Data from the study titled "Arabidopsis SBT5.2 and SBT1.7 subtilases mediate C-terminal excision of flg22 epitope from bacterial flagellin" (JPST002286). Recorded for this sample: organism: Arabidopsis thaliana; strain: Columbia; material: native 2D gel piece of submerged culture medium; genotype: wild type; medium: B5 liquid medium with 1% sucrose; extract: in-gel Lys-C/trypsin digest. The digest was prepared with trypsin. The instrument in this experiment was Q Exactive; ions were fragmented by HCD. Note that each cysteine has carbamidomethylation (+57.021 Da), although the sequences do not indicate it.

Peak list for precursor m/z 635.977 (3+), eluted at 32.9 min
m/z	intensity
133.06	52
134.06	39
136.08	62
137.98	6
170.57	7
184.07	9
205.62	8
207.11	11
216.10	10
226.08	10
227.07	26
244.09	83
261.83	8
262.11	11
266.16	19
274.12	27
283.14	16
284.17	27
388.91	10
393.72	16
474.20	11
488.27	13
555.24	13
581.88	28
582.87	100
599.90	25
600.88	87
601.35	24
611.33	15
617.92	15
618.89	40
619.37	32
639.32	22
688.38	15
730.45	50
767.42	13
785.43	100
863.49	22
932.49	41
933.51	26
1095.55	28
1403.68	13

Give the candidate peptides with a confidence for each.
{"DQIGSFYYFPSLGFHK": "99%"}

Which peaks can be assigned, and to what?
284.17 → y2
488.27 → y4
601.35 → y5
688.38 → y6
785.43 → y7
932.49 → y8
1095.55 → y9
244.09 → b2
266.16 → y2-H2O
767.42 → y7-H2O
226.08 → b2-H2O
227.07 → b2-NH3
216.10 → a2
639.32 → internal PSLGFH
136.08 → immonium Y